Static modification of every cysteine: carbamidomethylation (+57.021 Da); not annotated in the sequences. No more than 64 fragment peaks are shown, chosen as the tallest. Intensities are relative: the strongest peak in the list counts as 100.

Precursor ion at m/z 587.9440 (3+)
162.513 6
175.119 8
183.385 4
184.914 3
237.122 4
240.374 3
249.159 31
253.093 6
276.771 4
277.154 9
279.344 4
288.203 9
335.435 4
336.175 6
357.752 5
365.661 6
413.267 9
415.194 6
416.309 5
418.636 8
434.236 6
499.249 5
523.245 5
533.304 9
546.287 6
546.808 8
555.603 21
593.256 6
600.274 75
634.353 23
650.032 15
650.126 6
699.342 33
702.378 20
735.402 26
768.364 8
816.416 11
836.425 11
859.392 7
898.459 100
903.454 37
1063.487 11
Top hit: DRVNDVCSNGDELIR
Reliability: 99%
Other possibilities: none
Formula: C69H116N24O28S; Calculated monoisotopic mass: 1760.8112 Da; Share of listed intensity explained: 35%; Cleavages seen: 7 of 14; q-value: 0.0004; Measured neutral mass: 1760.810 Da; Stretches of unproven order: D1-D5, G10-L13
Interpreted peaks:
175.119 → y1
288.203 → y2
523.245 → y9-H2O++
600.274 → b5
699.342 → b6
702.378 → y6
816.416 → y7
903.454 → y8
1063.487 → y9

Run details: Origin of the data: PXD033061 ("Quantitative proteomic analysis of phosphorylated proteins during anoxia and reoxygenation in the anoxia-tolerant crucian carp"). Sample: Carassius carassius. The study asks how protein phosphorylation in the brain and liver of the anoxia-tolerant crucian carp changes during anoxia and reoxygenation. Fish were kept 5 days in normoxia, 5 days in anoxia, or 5 days in anoxia followed by 1 day of reoxygenation, and phosphopeptides were quantified label-free. This deposit holds only brain runs. Sample conditions: material: brain; extract: phosphopeptides (TiO2 enrichment). Protein digestion was performed with trypsin. Instrument: Q Exactive.